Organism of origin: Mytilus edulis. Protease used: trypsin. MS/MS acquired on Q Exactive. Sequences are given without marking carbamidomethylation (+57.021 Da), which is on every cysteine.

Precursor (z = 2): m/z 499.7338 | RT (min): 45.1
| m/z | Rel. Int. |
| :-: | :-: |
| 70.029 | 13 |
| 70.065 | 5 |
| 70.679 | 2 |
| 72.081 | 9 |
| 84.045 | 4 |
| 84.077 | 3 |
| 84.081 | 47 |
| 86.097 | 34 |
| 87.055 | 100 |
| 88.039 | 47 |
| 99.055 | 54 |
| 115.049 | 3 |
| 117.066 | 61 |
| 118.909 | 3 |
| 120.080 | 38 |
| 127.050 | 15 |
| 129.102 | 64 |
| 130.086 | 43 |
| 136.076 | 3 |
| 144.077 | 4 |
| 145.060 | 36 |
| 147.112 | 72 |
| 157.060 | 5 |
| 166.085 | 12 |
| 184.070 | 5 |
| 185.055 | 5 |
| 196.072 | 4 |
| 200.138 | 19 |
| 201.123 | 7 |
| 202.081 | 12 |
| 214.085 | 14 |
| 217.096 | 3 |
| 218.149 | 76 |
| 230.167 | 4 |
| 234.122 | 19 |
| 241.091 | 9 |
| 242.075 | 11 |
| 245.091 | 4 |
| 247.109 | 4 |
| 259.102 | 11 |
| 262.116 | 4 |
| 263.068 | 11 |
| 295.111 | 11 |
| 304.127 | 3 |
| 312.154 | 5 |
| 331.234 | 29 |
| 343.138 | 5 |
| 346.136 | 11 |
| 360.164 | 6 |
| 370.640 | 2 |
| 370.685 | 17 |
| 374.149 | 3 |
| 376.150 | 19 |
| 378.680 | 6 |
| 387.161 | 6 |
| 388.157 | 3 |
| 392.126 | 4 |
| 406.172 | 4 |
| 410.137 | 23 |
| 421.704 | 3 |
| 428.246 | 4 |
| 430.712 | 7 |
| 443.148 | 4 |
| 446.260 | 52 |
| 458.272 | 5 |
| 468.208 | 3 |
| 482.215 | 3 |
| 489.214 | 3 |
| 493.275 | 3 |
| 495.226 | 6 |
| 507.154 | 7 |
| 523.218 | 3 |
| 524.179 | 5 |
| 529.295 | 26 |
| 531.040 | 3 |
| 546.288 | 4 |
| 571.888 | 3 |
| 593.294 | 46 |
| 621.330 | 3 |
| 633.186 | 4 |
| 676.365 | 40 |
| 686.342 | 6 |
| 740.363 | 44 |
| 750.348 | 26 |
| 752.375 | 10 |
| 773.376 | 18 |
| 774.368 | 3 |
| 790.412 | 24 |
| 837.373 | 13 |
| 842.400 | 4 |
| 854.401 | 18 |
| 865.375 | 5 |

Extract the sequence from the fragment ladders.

Precursor: m/z 499.7338; charge: 2+; neutral mass: 997.453 Da.

Reading from the C-terminal end, the y series starts at water plus a proton (19.018):
y1 147.112: +128.094 = K
y2 218.149: +71.037 = A
y3 331.234: +113.085 = L/I
y4 446.260: +115.026 = D
y5 593.294: +147.034 = M(+15.99)
y6 740.363: +147.069 = F
y7 854.401: +114.038 = N
From: last y ion; to: whole peptide (MH+); difference: 144.06 = a gap consistent with G + S

b-ion series, N-terminus onward, starting at 1.007 (a proton):
b2 145.060: +144.053 = a gap consistent with G + S
b3 259.102: +114.042 = N
b4 406.172: +147.070 = F

That gives {144.053}NFM(+15.99)DLAK; these steps do not settle the rest. L = Leu or Ile.

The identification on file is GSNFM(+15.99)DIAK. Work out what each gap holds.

144.053 Da is GS, whose residues add up to 144.053.
Calculated mass 997.454 Da; observed 997.453 Da.

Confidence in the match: 99%
Ions assigned:
immonium K-17	84.081
immonium L/I	86.097
immonium N	87.055
immonium D	88.039
a2	117.066
immonium F	120.080
b2-18	127.050
y1-18	129.102
y1-17	130.086
b2	145.060
y1	147.112
SN-18 internal	184.070
y2-18	200.138
y2-17	201.123
SN internal	202.081
y2	218.149
NF-28 internal	234.122
b3-18	241.091
b3-17	242.075
b3	259.102
NF internal	262.116
M(+15.99)D internal	263.068
FM(+15.99) internal	295.111
y3	331.234
y6^2	370.685
M(+15.99)DI internal	376.150
b4-18	388.157
b4	406.172
FM(+15.99)D internal	410.137
y4-18	428.246
y4	446.260
FM(+15.99)DI internal	523.218
NFM(+15.99)D internal	524.179
y5-64	529.295
y5	593.294
y6-64	676.365
y6	740.363
y7-64	790.412
y7-17	837.373
y7	854.401